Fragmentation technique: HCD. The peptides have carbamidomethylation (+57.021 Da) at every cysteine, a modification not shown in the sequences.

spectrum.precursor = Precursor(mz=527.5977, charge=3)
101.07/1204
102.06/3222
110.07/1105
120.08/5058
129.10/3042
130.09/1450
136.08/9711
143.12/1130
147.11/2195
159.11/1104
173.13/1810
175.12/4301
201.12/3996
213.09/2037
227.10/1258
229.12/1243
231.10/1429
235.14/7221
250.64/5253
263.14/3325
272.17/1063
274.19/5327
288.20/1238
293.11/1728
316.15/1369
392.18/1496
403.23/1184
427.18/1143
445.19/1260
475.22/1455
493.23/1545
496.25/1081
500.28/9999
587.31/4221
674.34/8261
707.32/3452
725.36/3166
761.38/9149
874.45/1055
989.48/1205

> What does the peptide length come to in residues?
Number of residues: 14.

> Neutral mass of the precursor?
The value is 1579.771 Da, the product of (m/z − 1.00728) and 3.

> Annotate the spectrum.
102.06 = imm(E), 136.08 = imm(Y), 173.13 = TV-CO internal, 175.12 = y_1+, 201.12 = TV internal, 213.09 = ET-H2O internal, 227.10 = PE internal, 229.12 = DI internal, 231.10 = ET internal, 235.14 = a_2+, 250.64 = y_4++, 263.14 = b_2+, 274.19 = y_2+, 293.11 = YE internal, 316.15 = TVD internal, 392.18 = b_3+, 403.23 = y_3+, 445.19 = ETVD internal, 475.22 = b_4-H2O+, 493.23 = b_4+, 500.28 = y_4+, 587.31 = y_5+, 674.34 = y_6+, 707.32 = b_6+, 761.38 = y_7+, 989.48 = y_9+

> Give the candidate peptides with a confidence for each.
VYETVDISSSPEVR, 0.99